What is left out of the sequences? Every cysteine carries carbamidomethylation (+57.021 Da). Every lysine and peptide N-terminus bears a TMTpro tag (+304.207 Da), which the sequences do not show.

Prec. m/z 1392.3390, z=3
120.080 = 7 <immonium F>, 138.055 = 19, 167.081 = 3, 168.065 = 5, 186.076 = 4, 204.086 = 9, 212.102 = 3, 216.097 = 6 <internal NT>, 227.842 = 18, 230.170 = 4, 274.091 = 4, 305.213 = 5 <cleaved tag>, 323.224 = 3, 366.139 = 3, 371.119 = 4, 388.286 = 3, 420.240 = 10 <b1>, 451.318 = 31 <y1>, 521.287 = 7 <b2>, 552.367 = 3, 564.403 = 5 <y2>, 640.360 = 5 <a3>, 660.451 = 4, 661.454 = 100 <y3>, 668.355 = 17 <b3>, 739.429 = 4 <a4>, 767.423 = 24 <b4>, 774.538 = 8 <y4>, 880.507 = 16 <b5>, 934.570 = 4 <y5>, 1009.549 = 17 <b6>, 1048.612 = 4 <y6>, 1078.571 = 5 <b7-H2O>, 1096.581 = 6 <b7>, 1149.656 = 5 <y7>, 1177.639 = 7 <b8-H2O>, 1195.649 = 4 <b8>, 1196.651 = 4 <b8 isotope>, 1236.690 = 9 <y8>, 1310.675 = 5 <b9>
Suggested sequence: DTFVLESVDS(+79.97)ADEQFQNTNAETLSTNCIPIK
Confidence: tentative
Could also be: DTFVLESVDSADEQFQNTNAET(+79.97)LSTNCIPIK - doubtful; DTFVLESVDSADEQFQNT(+79.97)NAETLSTNCIPIK - doubtful
Too few site-determining ions to place the modification firmly.
Protein's organism: Homo sapiens | Observed mass: 4173.995 Da

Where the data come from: The sample material stems from Homo sapiens. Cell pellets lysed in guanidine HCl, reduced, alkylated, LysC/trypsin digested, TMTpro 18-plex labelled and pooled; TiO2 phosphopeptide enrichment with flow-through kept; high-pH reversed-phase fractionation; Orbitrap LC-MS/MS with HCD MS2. Recorded for this sample: method: TMTpro 18-plex, Orbitrap HCD MS2. Digestion protease: trypsin. The fragmentation method was HCD.